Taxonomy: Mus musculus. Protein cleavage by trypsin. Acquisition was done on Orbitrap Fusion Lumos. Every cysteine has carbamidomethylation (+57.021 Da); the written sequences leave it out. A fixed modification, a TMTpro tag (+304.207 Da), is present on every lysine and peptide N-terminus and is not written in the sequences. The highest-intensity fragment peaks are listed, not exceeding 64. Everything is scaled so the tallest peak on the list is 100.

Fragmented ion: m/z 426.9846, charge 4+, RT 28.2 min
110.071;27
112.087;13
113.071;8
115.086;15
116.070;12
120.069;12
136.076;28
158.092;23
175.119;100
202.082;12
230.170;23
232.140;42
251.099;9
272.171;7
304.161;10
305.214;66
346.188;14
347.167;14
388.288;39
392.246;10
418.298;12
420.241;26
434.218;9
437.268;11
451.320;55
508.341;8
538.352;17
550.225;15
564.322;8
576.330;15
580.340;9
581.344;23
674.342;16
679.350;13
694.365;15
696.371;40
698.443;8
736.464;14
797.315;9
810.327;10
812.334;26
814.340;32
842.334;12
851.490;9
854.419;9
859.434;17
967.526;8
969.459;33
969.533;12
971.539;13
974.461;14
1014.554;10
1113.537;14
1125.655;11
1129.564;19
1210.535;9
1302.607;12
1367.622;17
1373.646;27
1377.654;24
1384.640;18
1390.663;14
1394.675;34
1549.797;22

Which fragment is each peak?
m/z 175.119: y1 +R
m/z 304.161: y2 +E
m/z 736.464: y3 +K
m/z 851.490: y4 +D
m/z 1014.554: y5 +Y
m/z 420.241: b1 +D
m/z 346.188: b3(2+) +RD
m/z 969.459: b5 +YD
m/z 158.092: y1-NH3
m/z 674.342: b3-NH3
m/z 392.246: a1
m/z 550.225: int(RDYD)
m/z 112.087: imm R-NH3
m/z 136.076: imm Y
m/z 305.214: intact tag

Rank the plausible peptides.
DRDYDKER
Reliability: high, 99%
Also possible: none

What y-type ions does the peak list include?
y1, y2, y3, y4 and y5.

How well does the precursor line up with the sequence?
The calculated m/z is 426.9845, so the error is +0.3 ppm.